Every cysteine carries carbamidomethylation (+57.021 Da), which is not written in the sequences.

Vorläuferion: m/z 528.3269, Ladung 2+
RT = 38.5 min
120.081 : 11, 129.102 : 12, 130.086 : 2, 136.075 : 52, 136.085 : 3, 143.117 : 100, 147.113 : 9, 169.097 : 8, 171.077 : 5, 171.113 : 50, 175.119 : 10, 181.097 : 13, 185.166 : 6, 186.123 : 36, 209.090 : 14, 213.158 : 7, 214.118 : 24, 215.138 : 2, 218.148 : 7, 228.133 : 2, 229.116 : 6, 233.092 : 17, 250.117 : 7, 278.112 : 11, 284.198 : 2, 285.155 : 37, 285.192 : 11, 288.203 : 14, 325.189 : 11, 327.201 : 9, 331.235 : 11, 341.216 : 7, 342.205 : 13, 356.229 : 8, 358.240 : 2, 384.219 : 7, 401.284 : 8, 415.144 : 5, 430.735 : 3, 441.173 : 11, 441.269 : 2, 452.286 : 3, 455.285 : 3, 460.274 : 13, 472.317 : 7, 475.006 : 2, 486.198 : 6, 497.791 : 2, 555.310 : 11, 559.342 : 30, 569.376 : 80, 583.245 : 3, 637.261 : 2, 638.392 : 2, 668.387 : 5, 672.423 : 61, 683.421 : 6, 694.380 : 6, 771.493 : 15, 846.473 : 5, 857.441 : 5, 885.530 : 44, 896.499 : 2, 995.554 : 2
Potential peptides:
1) AVNVIVEIAK | secure, 99%
Molecular formula: C48H86N12O14
Monoisotopic mass: 1054.6386 Da
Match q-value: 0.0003
Source protein: Peptidase T (pepT, P55179)
Location: 395-404
Order taken from the database: A1-V2
Peaks accounted for: 129.102 y(1)-H2O | 130.086 y(1)-NH3 | 143.117 a(2) | 147.113 y(1) | 171.113 b(2) | 185.166 internal VI-CO | 186.123 internal VN-CO | 213.158 internal VI | 214.118 internal VN | 218.148 y(2) | 229.116 internal VE | 285.155 b(3) | 327.201 internal NVI | 331.235 y(3) | 356.229 a(4) | 384.219 b(4) | 441.269 internal VIVE | 455.285 internal IVEI | 460.274 y(4) | 559.342 y(5) | 672.423 y(6) | 771.493 y(7) | 885.530 y(8)

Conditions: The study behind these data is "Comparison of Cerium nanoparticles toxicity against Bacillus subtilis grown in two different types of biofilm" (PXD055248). The origin of the sample is Bacillus subtilis. The digestion used trypsin. These spectra were measured on Q Exactive.